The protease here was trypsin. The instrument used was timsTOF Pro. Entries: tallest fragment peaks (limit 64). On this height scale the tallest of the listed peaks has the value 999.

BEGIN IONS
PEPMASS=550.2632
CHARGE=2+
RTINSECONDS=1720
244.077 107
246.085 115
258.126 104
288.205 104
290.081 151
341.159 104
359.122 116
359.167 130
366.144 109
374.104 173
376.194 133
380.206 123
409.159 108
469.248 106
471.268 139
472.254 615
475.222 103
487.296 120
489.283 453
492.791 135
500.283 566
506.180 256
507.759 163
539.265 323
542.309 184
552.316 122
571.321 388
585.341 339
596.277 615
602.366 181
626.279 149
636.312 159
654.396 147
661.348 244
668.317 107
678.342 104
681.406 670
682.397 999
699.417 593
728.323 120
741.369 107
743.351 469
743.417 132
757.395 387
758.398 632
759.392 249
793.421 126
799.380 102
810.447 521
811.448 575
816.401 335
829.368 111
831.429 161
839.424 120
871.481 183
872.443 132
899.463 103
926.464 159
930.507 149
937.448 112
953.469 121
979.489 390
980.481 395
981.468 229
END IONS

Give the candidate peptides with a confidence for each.
C[Propionamide]DE[Dehydrated]PILSNR
Reliability: fairly high, 90%

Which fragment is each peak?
{"y(6)-NH3+": 682.397, "y(6)-H2O+": 681.406, "y(4)-NH3+": 472.254, "y(6)+": 699.417, "y(7)+": 810.447, "y(4)+": 489.283, "y(5)-NH3+": 585.341, "y(5)+": 602.366, "b(2)+": 290.081, "y(4)-H2O+": 471.268, "y(3)+": 376.194, "y(3)-NH3+": 359.167, "y(7)-NH3+": 793.421}

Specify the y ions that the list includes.
y3, y4, y5, y6 and y7.

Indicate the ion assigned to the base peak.
The peak at m/z 682.397 is the ion y(6)-NH3+, which here means the last 6 residues (PILSNR), charge 1+ after loss of ammonia.

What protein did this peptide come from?
Phosphatidylethanolamine-binding protein 1 (PEBP1, P30086), residues 133 to 141.

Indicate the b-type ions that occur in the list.
b2.